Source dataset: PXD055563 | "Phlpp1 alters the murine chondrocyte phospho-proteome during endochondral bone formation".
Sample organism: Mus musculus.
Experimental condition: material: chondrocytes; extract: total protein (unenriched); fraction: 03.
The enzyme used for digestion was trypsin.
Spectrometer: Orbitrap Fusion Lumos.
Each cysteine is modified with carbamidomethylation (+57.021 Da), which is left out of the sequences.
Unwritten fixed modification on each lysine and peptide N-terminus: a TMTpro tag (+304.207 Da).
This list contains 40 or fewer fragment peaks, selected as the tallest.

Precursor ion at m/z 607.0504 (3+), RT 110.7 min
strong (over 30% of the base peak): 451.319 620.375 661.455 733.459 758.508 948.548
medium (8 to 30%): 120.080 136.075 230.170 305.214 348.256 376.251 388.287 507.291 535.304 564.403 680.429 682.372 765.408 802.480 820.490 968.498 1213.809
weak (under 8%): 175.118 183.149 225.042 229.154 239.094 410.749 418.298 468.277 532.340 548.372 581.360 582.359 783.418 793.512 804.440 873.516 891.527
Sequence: AMLISAGLPPLK 99%
Elemental formula: C72[13C]14H149N15[15N]4O20S
Calculated mass: 1818.1298 Da
Mass error: -0.2 ppm
Bond coverage: 11 of 11
Observed mass: 1818.129 Da
What each peak is: 305.214 intact tag; 348.256 a1; 376.251 b1; 451.319 y1; 507.291 b2; 564.403 y2; 620.375 b3; 661.455 y3; 733.459 b4; 758.508 y4; 802.480 b5-H2O; 820.490 b5; 873.516 b6-H2O; 891.527 b6; 948.548 b7